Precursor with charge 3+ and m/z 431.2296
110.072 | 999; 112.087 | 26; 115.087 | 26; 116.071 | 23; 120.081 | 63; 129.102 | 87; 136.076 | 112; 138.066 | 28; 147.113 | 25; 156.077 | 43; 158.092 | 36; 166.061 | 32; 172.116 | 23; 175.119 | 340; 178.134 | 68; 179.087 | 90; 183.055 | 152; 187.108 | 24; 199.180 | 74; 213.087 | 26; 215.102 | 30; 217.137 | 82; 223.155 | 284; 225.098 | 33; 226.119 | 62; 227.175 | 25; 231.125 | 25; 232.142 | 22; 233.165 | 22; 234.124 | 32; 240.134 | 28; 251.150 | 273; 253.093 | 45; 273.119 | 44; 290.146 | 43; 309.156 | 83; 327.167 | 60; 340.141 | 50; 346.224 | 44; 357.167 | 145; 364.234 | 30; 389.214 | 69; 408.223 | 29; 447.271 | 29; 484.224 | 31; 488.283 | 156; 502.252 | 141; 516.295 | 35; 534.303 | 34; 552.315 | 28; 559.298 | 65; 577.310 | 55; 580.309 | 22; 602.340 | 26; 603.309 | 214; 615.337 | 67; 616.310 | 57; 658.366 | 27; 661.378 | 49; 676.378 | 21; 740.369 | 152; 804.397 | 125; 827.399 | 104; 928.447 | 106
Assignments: y1 175.119, y2 290.146, y3 389.214, y4 488.283, y5 603.309, y6 740.369, y7 827.399, y8 928.447, b2 251.150, b3 364.234, b5 552.315, b7 804.397, y1-NH3 158.092, y2-NH3 273.119, b3-H2O 346.224, b4-H2O 447.271, b5-H2O 534.303, a2 223.155, DV-CO internal 187.108, II-CO internal 199.180, DV internal 215.102, SH internal 225.098, II internal 227.175, HD internal 253.093, H immonium 110.072, R-NH3 immonium 112.087
Top hit: HIITSHDVVDR
Match confidence: confident, 99%
Other candidates: nothing close
Molecular formula: C55H90N18O18
Theoretical neutral mass: 1290.6680 Da
Bonds covered: 9 of 10
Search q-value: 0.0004

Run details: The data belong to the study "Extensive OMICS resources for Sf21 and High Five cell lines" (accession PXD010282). Organisms in this study: Spodoptera frugiperda and Trichoplusia ni. Recorded for this sample: strain: Sf21; material: cells; extract: tryptic peptides, high pH reversed-phase prefractionated; method: MaxQuant Andromeda peak list, HCD FTMS. The proteins underwent trypsin digestion. Note that fragments of known charge are reported as if singly charged.